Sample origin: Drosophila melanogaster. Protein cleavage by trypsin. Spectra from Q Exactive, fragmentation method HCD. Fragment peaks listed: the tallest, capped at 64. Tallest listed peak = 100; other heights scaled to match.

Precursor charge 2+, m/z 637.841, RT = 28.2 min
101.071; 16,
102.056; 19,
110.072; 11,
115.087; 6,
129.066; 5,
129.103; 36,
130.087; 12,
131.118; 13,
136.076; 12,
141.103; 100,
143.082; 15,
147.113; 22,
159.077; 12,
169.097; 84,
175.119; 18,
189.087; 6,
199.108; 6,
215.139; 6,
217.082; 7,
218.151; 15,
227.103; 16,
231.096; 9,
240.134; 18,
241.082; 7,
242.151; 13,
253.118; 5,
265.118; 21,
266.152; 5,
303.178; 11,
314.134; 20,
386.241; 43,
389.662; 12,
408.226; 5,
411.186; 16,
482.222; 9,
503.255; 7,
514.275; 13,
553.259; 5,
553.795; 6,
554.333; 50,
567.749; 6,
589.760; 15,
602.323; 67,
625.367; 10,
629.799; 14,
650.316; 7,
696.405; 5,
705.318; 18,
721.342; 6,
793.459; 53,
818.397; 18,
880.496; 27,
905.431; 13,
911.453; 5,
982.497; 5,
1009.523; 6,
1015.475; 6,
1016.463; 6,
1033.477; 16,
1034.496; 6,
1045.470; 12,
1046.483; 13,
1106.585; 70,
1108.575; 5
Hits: {"APPESPAAPAPAAK": "very high, 99%"}
Bond coverage: 11 of 13; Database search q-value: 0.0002; From protein: Ribosomal L1 domain-containing protein CG13096 (CG13096, Q9VLK2); Location: 85-98; Taxon: Drosophila melanogaster; Observed mass: 1273.667 Da; Specificity: one end was not made by the enzyme; Order taken from the database: P9-A10, P11-A12
Marked peaks:
147.11,y1
218.15,y2
386.24,y4
554.33,y6
625.37,y7
696.41,y8
793.46,y9
880.50,y10
1106.59,y12
553.80,y12(2+)
602.32,y13(2+)
169.10,b2
266.15,b3
482.22,b5
650.32,b7
129.10,y1-H2O
130.09,y1-NH3
141.10,a2
115.09,int. AA-CO
143.08,int. AA
189.09,int. ES-CO
199.11,int. PE-CO
217.08,int. ES
227.10,int. PE
240.13,int. PAA
314.13,int. PES
408.23,int. PAAPA
411.19,int. PPES
553.26,int. PESPAA
102.06,Imm-E